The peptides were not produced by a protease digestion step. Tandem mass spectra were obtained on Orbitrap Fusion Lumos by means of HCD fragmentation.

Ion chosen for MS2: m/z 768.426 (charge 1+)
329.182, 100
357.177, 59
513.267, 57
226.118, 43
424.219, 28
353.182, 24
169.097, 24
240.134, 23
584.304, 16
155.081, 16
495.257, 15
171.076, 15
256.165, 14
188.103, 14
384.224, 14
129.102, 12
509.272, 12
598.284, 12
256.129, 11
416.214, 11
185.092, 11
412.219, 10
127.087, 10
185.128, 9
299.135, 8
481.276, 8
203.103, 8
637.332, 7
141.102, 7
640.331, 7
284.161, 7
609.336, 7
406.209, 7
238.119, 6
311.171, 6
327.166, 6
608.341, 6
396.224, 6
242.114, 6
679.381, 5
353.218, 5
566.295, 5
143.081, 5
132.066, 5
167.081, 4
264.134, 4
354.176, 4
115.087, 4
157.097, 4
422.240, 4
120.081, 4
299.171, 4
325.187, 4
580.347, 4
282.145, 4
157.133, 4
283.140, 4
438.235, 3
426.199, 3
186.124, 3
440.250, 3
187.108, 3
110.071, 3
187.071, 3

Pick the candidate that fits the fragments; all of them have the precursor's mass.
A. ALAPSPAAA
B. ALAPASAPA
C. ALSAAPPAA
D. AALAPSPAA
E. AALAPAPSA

(A)
The counts of b and y ions that match are 10 for A, 8 for B, 4 for C, 5 for D and 4 for E.

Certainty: confident
Fragment annotation: 143.081 (y2-18) | 157.133 (a2) | 185.128 (b2) | 238.119 (internal APS-18) | 240.134 (internal PAA) | 256.129 (internal APS) | 256.165 (b3) | 264.134 (internal PSP-18) | 282.145 (internal PSP) | 311.171 (y4-18) | 327.166 (internal SPAA) | 329.182 (y4) | 353.182 (internal APSP) | 353.218 (b4) | 416.214 (y5) | 422.240 (b5-18) | 424.219 (internal PSPAA) | 440.250 (b5) | 495.257 (y6-18) | 513.267 (y6) | 566.295 (y7-18) | 580.347 (a7) | 584.304 (y7) | 608.341 (b7) | 679.381 (b8)